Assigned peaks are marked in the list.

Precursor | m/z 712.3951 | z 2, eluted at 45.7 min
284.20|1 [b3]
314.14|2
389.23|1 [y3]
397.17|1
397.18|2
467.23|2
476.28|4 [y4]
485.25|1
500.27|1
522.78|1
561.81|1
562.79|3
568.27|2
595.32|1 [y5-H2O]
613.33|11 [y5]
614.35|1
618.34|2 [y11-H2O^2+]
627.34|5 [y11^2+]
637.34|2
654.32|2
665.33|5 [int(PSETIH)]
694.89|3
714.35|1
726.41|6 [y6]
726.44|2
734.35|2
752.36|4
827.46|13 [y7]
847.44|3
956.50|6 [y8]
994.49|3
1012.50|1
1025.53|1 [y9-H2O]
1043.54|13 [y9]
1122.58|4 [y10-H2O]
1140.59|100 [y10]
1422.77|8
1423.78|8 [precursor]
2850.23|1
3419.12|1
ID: GILPSETIHSLEK (99%)
Modified residues: none; Molecular formula: C63H106N16O21; Monoisotopic mass: 1422.7718 Da; Bond coverage: 9 of 12; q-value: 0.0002

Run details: Sample source (organism): Adineta vaga. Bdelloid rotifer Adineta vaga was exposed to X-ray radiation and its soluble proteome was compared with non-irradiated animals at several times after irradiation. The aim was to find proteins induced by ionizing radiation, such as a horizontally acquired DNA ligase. Sample conditions: material: whole animal soluble protein extract. Digestion protease: trypsin. Analysis was carried out on timsTOF Pro.